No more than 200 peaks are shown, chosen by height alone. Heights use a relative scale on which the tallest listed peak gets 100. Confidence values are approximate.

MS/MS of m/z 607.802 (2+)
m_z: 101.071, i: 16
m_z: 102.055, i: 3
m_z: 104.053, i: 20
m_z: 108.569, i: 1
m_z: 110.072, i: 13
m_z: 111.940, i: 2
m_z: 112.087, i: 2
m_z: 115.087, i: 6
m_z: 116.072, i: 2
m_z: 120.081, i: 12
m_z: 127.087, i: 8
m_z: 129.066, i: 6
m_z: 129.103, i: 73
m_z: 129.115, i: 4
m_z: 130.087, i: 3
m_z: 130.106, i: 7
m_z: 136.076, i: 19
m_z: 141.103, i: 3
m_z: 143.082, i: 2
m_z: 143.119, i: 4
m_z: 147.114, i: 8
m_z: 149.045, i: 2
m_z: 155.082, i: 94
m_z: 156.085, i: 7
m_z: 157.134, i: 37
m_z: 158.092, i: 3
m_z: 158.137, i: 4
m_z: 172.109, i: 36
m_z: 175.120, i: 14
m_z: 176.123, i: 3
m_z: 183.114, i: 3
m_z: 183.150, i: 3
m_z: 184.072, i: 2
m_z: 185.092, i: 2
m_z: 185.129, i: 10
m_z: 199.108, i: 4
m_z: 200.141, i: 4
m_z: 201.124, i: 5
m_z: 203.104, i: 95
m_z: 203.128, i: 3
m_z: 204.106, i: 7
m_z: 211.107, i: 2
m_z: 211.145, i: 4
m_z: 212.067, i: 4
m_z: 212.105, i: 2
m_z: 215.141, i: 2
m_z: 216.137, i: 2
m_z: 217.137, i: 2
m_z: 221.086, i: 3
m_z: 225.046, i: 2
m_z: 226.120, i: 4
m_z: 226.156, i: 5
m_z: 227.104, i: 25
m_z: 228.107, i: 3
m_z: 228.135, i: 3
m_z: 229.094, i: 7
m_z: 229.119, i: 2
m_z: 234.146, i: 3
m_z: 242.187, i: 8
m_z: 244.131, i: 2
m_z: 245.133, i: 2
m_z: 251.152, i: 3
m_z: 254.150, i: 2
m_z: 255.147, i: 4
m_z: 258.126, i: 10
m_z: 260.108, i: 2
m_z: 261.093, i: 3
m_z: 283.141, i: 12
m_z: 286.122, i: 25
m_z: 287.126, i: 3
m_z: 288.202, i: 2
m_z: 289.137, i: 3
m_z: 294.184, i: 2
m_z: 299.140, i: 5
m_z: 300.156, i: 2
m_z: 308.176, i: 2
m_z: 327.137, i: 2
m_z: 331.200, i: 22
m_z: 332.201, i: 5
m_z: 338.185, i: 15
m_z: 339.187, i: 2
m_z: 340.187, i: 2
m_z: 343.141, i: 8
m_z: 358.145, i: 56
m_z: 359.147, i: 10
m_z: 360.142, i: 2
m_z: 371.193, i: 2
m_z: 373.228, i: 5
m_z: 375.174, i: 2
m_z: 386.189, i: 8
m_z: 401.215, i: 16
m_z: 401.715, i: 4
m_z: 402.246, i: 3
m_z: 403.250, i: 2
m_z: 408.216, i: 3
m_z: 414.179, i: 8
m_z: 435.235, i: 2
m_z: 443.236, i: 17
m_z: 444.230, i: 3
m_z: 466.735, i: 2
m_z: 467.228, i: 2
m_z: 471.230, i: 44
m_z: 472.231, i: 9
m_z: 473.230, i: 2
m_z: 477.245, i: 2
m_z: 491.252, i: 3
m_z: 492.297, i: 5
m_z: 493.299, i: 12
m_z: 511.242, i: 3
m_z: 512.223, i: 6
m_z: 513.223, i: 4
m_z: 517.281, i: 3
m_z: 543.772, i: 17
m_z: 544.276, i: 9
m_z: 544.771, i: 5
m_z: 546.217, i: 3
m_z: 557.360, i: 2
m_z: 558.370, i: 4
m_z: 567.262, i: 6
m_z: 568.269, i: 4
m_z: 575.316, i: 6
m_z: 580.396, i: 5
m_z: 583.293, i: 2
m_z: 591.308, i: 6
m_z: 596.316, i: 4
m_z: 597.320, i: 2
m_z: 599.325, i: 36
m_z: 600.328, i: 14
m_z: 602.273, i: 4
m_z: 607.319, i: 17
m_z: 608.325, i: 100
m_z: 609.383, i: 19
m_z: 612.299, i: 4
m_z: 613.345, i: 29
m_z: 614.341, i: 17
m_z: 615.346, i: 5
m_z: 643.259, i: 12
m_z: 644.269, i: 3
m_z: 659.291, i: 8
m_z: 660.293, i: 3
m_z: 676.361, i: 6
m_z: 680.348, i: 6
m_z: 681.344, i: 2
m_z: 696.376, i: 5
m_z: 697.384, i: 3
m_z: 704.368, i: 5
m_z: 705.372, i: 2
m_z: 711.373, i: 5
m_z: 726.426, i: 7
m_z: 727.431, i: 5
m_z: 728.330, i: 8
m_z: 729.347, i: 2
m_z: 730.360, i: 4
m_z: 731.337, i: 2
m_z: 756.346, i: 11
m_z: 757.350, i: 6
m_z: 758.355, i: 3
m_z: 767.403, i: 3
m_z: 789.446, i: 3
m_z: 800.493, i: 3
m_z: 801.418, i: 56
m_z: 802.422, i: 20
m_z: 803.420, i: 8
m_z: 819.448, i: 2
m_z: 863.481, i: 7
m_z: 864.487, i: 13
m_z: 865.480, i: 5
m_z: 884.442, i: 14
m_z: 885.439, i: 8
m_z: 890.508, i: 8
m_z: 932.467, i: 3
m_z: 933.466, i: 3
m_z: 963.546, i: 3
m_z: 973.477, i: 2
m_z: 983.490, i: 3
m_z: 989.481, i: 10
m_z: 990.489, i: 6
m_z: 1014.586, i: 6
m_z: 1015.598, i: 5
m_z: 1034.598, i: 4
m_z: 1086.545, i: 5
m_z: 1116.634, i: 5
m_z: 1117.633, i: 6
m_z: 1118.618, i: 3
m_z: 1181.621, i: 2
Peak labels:
- 101.071: a2
- 102.055: imm. E
- 104.053: imm. M
- 129.066: b2
- 185.092: y2-H2O
- 203.104: y2
- 204.106: y2 isotope
- 226.120: b3
- 255.147: a4
- 283.141: b4
- 286.122: int(PGM)
- 287.126: int(PGM) isotope
- 331.200: y3
- 332.201: y3 isotope
- 358.145: int(MPE)
- 359.147: int(MPE) isotope
- 373.228: int(MLK)
- 386.189: a5
- 401.215: y7++
- 401.715: y7++ isotope
- 414.179: b5
- 466.735: y8++
- 471.230: int(PEML)
- 472.231: int(PEML) isotope
- 473.230: int(PEML) 2nd isotope
- 511.242: b6
- 512.223: int(PGMPE)
- 513.223: int(PGMPE) isotope
- 543.772: y10++
- 544.276: y10++ isotope
- 575.316: y5
- 599.325: int(PEMLK)
- 600.328: int(PEMLK) isotope
- 643.259: int(PGMPEM)
- 696.376: int(PEMLKP)
- 697.384: int(PEMLKP) isotope
- 704.368: y6
- 705.372: y6 isotope
- 801.418: y7
- 802.422: y7 isotope
- 803.420: y7 2nd isotope
- 932.467: y8
- 933.466: y8 isotope
- 989.481: y9
- 990.489: y9 isotope
- 1086.545: y10
Proposed peptide: GAPGMPEMLKPS
Posterior probability: 99%
Close rivals: none
Explained intensity: 37%
Bonds covered: 8 of 11
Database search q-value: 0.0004
Protein match: Dihydroxy-acid dehydratase, mitochondrial (ILV3, P39522)
Protein positions: 468-479
Neutral mass: 1213.589 Da
Residues the ladder does not order: G1-A2, M8-L9, P11-S12

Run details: The specimen is from Saccharomyces cerevisiae. Experimental condition: material: mitochondria; genotype: fmp40 deletion; method: Orbitrap Exploris 480, DDA positive mode. Protease used: trypsin. Ions fragmented via HCD.